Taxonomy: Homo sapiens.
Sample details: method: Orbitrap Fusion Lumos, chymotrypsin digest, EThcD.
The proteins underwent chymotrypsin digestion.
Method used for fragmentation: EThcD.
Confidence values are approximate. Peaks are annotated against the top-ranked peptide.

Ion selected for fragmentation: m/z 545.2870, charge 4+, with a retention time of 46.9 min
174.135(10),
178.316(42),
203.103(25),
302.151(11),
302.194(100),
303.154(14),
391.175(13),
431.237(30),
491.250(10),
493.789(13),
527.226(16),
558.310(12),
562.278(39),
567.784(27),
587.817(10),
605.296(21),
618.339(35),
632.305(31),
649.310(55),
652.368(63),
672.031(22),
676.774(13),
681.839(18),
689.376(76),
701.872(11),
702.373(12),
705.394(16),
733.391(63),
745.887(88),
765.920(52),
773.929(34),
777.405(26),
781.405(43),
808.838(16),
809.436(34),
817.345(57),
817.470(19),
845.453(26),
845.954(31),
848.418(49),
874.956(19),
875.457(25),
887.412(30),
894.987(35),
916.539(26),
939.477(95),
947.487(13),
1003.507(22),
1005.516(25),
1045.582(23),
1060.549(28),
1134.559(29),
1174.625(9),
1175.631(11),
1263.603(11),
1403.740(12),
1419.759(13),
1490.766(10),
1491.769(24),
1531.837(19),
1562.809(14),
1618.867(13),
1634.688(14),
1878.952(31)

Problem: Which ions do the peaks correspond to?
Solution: y6 = 705.394, y11^2+ = 652.368, y13^2+ = 773.929, y16^2+ = 947.487, z3 = 391.175, z5 = 618.339, z6 = 689.376, z7 = 817.470, z8 = 916.539, z9 = 1045.582, z10 = 1174.625, z10^2+ = 587.817, z12^2+ = 701.872, z13^2+ = 765.920, z14^2+ = 809.436, z15^2+ = 874.956, z16^2+ = 939.477, z17^2+ = 1003.507, c1 = 174.135, c2 = 302.194, c3 = 431.237, c4 = 562.278, c5 = 649.310, c6 = 777.405, c8 = 1005.516, c9 = 1134.559, c9^2+ = 567.784, c10 = 1263.603, c10^2+ = 632.305, c11^2+ = 681.839, c12 = 1490.766, c12^2+ = 745.887, c13^2+ = 781.405, c14^2+ = 845.453, c15^2+ = 894.987, c17^3+ = 672.031, z4+1 = 491.250, z10+1 = 1175.631, z12+1 = 1403.740, z13+1 = 1531.837, z14+1 = 1618.867, z16+1 = 1878.952, z12^2+ iso1 = 702.373, c14^2+ iso1 = 845.954, z15^2+ iso1 = 875.457

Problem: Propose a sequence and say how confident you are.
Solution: RQEMSKDLEEVKAKVQPY
Chance of being right: 99%